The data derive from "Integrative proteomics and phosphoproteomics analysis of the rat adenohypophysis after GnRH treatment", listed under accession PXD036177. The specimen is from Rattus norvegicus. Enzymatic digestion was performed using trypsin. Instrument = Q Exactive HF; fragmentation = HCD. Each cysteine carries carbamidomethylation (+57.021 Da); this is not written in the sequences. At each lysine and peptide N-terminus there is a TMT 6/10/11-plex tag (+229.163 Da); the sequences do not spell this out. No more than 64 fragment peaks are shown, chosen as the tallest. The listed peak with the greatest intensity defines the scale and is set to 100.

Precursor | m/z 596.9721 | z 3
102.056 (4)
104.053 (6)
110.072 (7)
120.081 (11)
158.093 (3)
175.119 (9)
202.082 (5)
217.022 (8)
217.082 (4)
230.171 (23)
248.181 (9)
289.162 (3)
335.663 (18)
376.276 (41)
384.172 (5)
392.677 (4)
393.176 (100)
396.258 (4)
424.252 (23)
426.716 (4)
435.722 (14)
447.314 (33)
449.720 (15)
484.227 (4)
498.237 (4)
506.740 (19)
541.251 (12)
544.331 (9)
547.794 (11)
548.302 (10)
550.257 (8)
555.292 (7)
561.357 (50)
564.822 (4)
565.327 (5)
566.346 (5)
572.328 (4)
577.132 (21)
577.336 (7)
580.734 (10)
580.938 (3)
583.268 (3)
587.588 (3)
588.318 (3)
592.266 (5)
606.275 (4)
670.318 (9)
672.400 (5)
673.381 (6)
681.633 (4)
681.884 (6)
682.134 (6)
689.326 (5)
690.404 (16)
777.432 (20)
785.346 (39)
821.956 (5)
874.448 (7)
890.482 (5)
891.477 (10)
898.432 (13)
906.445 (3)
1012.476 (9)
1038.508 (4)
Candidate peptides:
  GHMDDLNSENAK (confidence 99%)
Mods: only the fixed ones; Precursor mass error: +3.7 ppm; Intensity explained: 70%; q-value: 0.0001; Protein: Golgin B1 (Golgb1, G3V6A8); Position in protein: 2494-2505; Neutral mass: 1787.894 Da; Residues whose order the peaks leave open: G1-H2
Ion assignments: Imm-E 102.056, Imm-M 104.053, Imm-H 110.072, int(NS) 202.082, int(SE) 217.082, tag ion 230.171, b4++ 335.663, y1 376.276, b5-H2O++ 384.172, b5++ 393.176, a2 396.258, b2 424.252, y2 447.314, b6++ 449.720, b7++ 506.740, b8-H2O++ 541.251, y3-NH3 544.331, b8++ 550.257, b3 555.292, y3 561.357, b4 670.318, y4 690.404, y5 777.432, b5 785.346, y6-NH3 874.448, y6 891.477, b6 898.432, b7 1012.476